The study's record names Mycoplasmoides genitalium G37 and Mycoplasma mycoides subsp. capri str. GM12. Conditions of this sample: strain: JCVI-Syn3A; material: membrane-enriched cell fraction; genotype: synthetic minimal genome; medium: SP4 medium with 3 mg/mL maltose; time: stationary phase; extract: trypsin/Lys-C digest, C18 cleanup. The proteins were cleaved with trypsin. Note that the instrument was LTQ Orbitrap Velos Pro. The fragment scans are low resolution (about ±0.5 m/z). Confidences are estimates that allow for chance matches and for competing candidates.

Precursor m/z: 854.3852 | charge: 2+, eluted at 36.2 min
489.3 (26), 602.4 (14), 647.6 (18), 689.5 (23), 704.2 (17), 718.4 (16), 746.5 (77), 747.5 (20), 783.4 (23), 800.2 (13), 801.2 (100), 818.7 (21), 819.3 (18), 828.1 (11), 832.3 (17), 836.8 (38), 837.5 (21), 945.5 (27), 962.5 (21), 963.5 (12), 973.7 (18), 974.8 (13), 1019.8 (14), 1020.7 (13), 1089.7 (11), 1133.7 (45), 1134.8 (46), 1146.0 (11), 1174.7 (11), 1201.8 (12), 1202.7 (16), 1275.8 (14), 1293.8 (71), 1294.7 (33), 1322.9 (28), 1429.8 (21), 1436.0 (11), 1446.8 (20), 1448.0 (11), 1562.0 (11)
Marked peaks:
  746.5 y7
  1293.8 y11
  1133.7 y10
  1294.7 y11 isotope
  945.5 b8-NH3
  489.3 y4
  689.5 y6
  1429.8 b13-NH3
  962.5 b8
  747.5 y7 isotope
  1446.8 b13
  647.6 y11++
  973.7 y9
  832.3 b7-NH3
  704.2 y12++
  1275.8 y11-H2O
  602.4 y5
  974.8 y9 isotope
  963.5 b8 isotope
  1448.0 b13 isotope
Best match: GEDIC[Carbamidomethyl]C[Carbamidomethyl]NLGSLNIDK
Reliability: almost certain
Modified residues: carbamidomethylation on C5 and carbamidomethylation on C6
Elemental formula: C68H114N20O27S2
Matched intensity: 54%
Cleavages seen: 9 of 14
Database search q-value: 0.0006
Residues the ladder does not order: G1-D3, N7-L8, N12-I13, D14-K15